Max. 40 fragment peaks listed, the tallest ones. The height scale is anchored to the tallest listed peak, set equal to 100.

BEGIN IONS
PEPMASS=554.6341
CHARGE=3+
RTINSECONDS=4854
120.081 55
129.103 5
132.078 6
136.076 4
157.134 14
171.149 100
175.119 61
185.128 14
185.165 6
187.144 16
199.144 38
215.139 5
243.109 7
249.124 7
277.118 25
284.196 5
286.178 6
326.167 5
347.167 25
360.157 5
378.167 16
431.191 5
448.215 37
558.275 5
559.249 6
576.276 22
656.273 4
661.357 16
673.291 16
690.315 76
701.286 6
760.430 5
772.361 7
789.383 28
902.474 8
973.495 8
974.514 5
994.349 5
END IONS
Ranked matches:
1. VVFETLALVNQTGDR (prob. 0.99)
Mods: none | Error: +1.2 ppm | Precursor neutral mass: 1660.880 Da | Order taken from the database: F3-L6, G13-D14
Marked peaks: 120.08 (imm(F)); 157.13 (LA-CO internal); 171.15 (a2); 175.12 (y1); 185.13 (LA internal); 187.14 (TL-CO internal); 199.14 (b2); 215.14 (TL internal); 243.11 (NQ internal); 249.12 (FE-CO internal); 277.12 (FE internal); 284.20 (ALV internal); 286.18 (TLA internal); 347.17 (y3); 360.16 (FET-H2O internal); 378.17 (FET internal); 431.19 (y4-NH3); 448.22 (y4); 559.25 (y5-NH3); 576.28 (y5); 673.29 (y6-NH3); 690.32 (y6); 760.43 (b7); 772.36 (y7-NH3); 789.38 (y7); 902.47 (y8); 973.50 (y9)

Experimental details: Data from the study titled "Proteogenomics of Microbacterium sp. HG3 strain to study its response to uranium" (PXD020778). The sample originates from Microbacterium sp. Recorded for this sample: strain: HG3. The digest was prepared with trypsin. MS/MS acquired on Q Exactive HF.